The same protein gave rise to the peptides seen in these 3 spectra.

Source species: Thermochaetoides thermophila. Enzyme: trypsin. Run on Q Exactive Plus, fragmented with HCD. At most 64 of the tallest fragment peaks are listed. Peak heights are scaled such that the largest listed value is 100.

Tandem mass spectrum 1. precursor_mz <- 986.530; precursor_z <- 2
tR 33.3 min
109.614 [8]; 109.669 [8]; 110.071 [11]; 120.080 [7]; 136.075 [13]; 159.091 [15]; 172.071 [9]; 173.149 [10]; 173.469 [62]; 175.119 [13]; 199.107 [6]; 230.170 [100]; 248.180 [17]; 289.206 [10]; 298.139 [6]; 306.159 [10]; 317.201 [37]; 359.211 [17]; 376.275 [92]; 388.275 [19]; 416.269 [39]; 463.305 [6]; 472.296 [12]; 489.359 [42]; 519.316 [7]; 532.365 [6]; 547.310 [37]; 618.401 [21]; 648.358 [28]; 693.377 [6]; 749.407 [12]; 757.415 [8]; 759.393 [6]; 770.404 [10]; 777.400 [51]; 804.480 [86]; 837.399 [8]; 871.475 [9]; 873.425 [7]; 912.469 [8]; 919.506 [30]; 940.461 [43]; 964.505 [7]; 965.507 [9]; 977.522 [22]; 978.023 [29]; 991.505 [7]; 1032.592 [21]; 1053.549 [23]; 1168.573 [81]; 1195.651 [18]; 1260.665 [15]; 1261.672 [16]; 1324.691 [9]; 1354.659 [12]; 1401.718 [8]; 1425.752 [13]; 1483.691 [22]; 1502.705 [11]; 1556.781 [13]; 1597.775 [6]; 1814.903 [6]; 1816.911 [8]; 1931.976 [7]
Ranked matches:
* [+229.1629]-SVMTEYLDWEIK[+229.1629] (99%)
Peak identities:
109.614 [8] "?"; 109.669 [8] "?"; 110.071 [11] "?"; 120.080 [7] "?"; 136.075 [13] "imm Y"; 159.091 [15] "imm W"; 172.071 [9] "?"; 173.149 [10] "?"; 173.469 [62] "?"; 175.119 [13] "?"; 199.107 [6] "?"; 230.170 [100] "whole tag"; 248.180 [17] "?"; 289.206 [10] "a1"; 298.139 [6] "?"; 306.159 [10] "?"; 317.201 [37] "b1"; 359.211 [17] "?"; 376.275 [92] "y1"; 388.275 [19] "a2"; 416.269 [39] "b2"; 463.305 [6] "?"; 472.296 [12] "?"; 489.359 [42] "y2"; 519.316 [7] "a3"; 532.365 [6] "?"; 547.310 [37] "b3"; 618.401 [21] "y3"; 648.358 [28] "b4"; 693.377 [6] "?"; 749.407 [12] "a5"; 757.415 [8] "?"; 759.393 [6] "b5-H2O"; 770.404 [10] "?"; 777.400 [51] "b5"; 804.480 [86] "y4"; 837.399 [8] "?"; 871.475 [9] "?"; 873.425 [7] "?"; 912.469 [8] "a6"; 919.506 [30] "y5"; 940.461 [43] "b6"; 964.505 [7] "?"; 965.507 [9] "?"; 977.522 [22] "precursor-H2O^2"; 978.023 [29] "precursor-H2O^2 13C"; 991.505 [7] "?"; 1032.592 [21] "y6"; 1053.549 [23] "b7"; 1168.573 [81] "b8"; 1195.651 [18] "y7"; 1260.665 [15] "?"; 1261.672 [16] "?"; 1324.691 [9] "y8"; 1354.659 [12] "b9"; 1401.718 [8] "?"; 1425.752 [13] "y9"; 1483.691 [22] "b10"; 1502.705 [11] "?"; 1556.781 [13] "y10"; 1597.775 [6] "?"; 1814.903 [6] "?"; 1816.911 [8] "?"; 1931.976 [7] "?"

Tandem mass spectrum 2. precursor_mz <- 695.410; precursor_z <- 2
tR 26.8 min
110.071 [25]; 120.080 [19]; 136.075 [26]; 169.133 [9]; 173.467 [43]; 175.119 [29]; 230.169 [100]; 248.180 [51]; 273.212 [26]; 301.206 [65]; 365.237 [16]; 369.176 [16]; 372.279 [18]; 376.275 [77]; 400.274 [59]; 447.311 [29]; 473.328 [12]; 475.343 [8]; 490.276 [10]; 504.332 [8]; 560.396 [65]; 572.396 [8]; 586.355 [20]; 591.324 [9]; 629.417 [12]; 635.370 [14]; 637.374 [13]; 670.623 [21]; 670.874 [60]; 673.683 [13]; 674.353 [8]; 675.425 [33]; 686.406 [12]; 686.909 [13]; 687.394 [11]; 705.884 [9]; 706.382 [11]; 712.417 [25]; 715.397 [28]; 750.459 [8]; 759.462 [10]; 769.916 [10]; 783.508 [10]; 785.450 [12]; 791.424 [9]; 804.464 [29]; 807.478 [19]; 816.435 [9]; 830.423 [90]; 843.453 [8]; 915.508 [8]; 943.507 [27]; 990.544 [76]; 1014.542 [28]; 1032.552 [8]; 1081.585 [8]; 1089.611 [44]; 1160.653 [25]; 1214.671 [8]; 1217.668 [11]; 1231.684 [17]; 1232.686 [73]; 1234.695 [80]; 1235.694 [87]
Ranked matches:
* [+229.1629]-AVWEDLAK[+229.1629] (99%)
Peak identities:
110.071 [25] "?"; 120.080 [19] "?"; 136.075 [26] "?"; 169.133 [9] "?"; 173.467 [43] "?"; 175.119 [29] "?"; 230.169 [100] "whole tag"; 248.180 [51] "?"; 273.212 [26] "a1"; 301.206 [65] "b1"; 365.237 [16] "?"; 369.176 [16] "?"; 372.279 [18] "a2"; 376.275 [77] "y1"; 400.274 [59] "b2"; 447.311 [29] "y2"; 473.328 [12] "?"; 475.343 [8] "?"; 490.276 [10] "?"; 504.332 [8] "?"; 560.396 [65] "y3"; 572.396 [8] "?"; 586.355 [20] "b3"; 591.324 [9] "?"; 629.417 [12] "?"; 635.370 [14] "?"; 637.374 [13] "?"; 670.623 [21] "?"; 670.874 [60] "?"; 673.683 [13] "?"; 674.353 [8] "?"; 675.425 [33] "y4"; 686.406 [12] "precursor-H2O^2"; 686.909 [13] "precursor-H2O^2 13C"; 687.394 [11] "?"; 705.884 [9] "?"; 706.382 [11] "?"; 712.417 [25] "?"; 715.397 [28] "b4"; 750.459 [8] "?"; 759.462 [10] "?"; 769.916 [10] "?"; 783.508 [10] "?"; 785.450 [12] "?"; 791.424 [9] "?"; 804.464 [29] "y5"; 807.478 [19] "?"; 816.435 [9] "?"; 830.423 [90] "b5"; 843.453 [8] "?"; 915.508 [8] "a6"; 943.507 [27] "b6"; 990.544 [76] "y6"; 1014.542 [28] "b7"; 1032.552 [8] "?"; 1081.585 [8] "?"; 1089.611 [44] "y7"; 1160.653 [25] "?"; 1214.671 [8] "?"; 1217.668 [11] "?"; 1231.684 [17] "?"; 1232.686 [73] "?"; 1234.695 [80] "?"; 1235.694 [87] "?"

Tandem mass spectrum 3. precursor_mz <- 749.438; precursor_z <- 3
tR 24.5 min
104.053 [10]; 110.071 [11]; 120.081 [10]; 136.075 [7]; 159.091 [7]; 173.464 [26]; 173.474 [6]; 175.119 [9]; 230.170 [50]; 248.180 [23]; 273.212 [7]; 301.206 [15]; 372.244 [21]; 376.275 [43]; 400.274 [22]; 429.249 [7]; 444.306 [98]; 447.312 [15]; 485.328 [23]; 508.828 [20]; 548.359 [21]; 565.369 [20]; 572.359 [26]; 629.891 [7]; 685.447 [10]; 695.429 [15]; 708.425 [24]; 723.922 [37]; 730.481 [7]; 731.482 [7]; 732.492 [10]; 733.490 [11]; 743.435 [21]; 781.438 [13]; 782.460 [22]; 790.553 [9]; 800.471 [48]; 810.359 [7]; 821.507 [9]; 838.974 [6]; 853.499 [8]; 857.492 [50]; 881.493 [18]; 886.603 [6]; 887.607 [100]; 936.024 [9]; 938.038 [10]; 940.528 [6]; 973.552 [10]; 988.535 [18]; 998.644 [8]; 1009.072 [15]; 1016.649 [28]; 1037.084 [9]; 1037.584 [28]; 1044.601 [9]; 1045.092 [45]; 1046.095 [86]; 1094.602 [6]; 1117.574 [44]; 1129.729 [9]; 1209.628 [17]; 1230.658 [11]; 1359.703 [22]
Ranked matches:
* [+229.1629]-AALSIDGMEIEPGK[+229.1629]K[+229.1629] (99%)
Peak identities:
104.053 [10] "imm M"; 110.071 [11] "?"; 120.081 [10] "?"; 136.075 [7] "?"; 159.091 [7] "?"; 173.464 [26] "?"; 173.474 [6] "?"; 175.119 [9] "?"; 230.170 [50] "whole tag"; 248.180 [23] "?"; 273.212 [7] "a1"; 301.206 [15] "b1"; 372.244 [21] "b2"; 376.275 [43] "y1"; 400.274 [22] "?"; 429.249 [7] "?"; 444.306 [98] "y4^2"; 447.312 [15] "?"; 485.328 [23] "b3"; 508.828 [20] "y5^2"; 548.359 [21] "?"; 565.369 [20] "y6^2"; 572.359 [26] "b4"; 629.891 [7] "y7^2"; 685.447 [10] "b5"; 695.429 [15] "?"; 708.425 [24] "?"; 723.922 [37] "y9^2"; 730.481 [7] "?"; 731.482 [7] "?"; 732.492 [10] "?"; 733.490 [11] "?"; 743.435 [21] "precursor-H2O^3"; 781.438 [13] "y10^2"; 782.460 [22] "b6-H2O"; 790.553 [9] "y3"; 800.471 [48] "b6"; 810.359 [7] "?"; 821.507 [9] "?"; 838.974 [6] "?"; 853.499 [8] "?"; 857.492 [50] "b7"; 881.493 [18] "y12^2"; 886.603 [6] "?"; 887.607 [100] "y4"; 936.024 [9] "b14^2"; 938.038 [10] "y13^2"; 940.528 [6] "?"; 973.552 [10] "y14^2"; 988.535 [18] "b8"; 998.644 [8] "y5-H2O"; 1009.072 [15] "?"; 1016.649 [28] "y5"; 1037.084 [9] "?"; 1037.584 [28] "?"; 1044.601 [9] "?"; 1045.092 [45] "?"; 1046.095 [86] "?"; 1094.602 [6] "?"; 1117.574 [44] "b9"; 1129.729 [9] "y6"; 1209.628 [17] "?"; 1230.658 [11] "b10"; 1359.703 [22] "b11"

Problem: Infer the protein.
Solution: U4/U6 snRNA-associated-splicing factor PRP24 (CTHT_0047040, G0S9S9, Chaetomium thermophilum).

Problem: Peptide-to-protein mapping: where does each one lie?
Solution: SVMTEYLDWEIK (209-220), AVWEDLAK (420-427), AALSIDGMEIEPGKK (930-944).

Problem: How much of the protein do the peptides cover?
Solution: covered=35; length=1069 residues; coverage=3%